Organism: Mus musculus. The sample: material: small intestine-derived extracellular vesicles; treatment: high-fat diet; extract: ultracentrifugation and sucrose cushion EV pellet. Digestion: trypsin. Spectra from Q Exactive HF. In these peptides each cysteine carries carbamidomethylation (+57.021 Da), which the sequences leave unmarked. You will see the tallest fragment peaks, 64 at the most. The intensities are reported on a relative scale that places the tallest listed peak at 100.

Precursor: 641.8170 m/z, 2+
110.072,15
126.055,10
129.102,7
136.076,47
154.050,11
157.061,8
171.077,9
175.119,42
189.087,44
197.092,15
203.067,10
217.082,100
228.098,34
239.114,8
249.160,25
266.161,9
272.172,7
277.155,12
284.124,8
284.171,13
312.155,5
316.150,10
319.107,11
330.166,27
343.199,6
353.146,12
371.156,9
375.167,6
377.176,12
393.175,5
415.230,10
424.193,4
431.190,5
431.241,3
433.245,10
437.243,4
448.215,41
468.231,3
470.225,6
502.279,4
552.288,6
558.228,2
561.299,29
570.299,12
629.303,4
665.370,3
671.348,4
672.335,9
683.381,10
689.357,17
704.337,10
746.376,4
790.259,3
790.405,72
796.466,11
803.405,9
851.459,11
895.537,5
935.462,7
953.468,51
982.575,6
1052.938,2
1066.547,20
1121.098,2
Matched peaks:
ion	m/z
imm. Y	136.076
y1	175.119
a2	189.087
SD internal	203.067
b2	217.082
LY-CO internal	249.160
LY internal	277.155
b3-H2O	312.155
b3	330.166
TQI internal	343.199
YTQ-H2O internal	375.167
y3	377.176
YTQ internal	393.175
y4-NH3	431.190
y4	448.215
y8-H2O++	468.231
y5	561.299
y6-H2O	671.348
y6-NH3	672.335
y6	689.357
y7	790.405
y8-H2O	935.462
y8	953.468
y9	1066.547
Interpretation: SELYTQIASDR (0.99)
Mass error: -0.5 ppm | Intensity explained: 64% | Protein: Peroxisomal succinyl-coenzyme A thioesterase (Acot4, Q8BWN8) | Taxon: Mus musculus | Observed mass: 1281.619 Da